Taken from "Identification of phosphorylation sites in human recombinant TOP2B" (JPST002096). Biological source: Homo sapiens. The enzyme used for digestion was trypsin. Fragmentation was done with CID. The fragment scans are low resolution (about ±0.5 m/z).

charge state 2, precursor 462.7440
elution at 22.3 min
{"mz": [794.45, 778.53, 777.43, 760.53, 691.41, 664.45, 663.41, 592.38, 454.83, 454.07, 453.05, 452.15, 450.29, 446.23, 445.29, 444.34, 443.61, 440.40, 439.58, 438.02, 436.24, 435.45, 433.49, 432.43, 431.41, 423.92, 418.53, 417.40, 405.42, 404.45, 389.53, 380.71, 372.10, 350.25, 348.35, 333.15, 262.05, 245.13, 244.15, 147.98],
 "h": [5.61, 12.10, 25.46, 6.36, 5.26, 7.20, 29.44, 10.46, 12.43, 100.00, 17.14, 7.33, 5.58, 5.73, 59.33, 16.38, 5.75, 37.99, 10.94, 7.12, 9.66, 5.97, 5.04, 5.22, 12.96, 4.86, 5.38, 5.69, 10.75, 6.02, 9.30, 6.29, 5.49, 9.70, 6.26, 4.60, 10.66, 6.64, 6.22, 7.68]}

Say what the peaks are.
ion	m/z
y1	147.98
y2	262.05
y3	333.15
b3	350.25
b5	592.38
b6	663.41
b7	777.43
b7 2+	389.53
y2-H2O	244.15
y2-NH3	245.13
b7-NH3	760.53
prec-H2O 2+	454.07
b6 isotope	664.45
b7 isotope	778.53

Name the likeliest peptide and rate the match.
{"VIHELANE": "99%"}